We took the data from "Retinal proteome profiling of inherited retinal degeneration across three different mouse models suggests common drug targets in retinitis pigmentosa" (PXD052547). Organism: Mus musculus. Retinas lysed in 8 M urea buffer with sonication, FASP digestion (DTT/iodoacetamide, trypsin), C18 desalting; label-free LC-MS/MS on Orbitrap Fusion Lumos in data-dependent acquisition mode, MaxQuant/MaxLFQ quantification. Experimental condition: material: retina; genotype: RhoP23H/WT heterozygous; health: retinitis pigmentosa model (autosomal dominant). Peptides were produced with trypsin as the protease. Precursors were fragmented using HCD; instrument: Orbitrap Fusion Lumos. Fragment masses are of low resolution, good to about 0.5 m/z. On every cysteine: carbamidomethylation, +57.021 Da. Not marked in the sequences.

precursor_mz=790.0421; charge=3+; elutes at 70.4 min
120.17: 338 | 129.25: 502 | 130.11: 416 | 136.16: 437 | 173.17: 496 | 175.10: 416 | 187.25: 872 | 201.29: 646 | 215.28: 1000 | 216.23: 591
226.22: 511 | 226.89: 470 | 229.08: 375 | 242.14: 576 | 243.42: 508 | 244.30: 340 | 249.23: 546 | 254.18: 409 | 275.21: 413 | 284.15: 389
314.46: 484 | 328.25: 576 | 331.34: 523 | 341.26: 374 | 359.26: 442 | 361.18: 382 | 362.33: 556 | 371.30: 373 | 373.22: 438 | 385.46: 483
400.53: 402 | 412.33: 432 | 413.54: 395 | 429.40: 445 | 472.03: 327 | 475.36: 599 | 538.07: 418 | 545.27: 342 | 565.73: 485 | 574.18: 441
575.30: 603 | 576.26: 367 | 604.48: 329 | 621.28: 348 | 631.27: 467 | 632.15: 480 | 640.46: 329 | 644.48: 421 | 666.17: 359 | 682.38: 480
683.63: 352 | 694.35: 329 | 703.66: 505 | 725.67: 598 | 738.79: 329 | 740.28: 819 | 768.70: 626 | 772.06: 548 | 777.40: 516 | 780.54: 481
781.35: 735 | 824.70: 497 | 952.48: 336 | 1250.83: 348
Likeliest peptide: ATEAMAPQLSLDNCYEVLSAGK, high
Molecular formula: C100H162N26O36S2 | Calculated mass: 2367.1086 Da | Explained intensity: 12% | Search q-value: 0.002 | Protein: Kelch repeat and BTB domain-containing protein 11 (Kbtbd11, Q8BNW9) | Species: Mus musculus | Stretches of unproven order: A1-T2, E3-A4, M5-A6, P7-V17, A20-K22
Assignments: 575.30 = b6; 475.36 = y5; 362.33 = y4; 173.17 = b2; 373.22 = b4; 136.16 = immonium Y; 275.21 = y3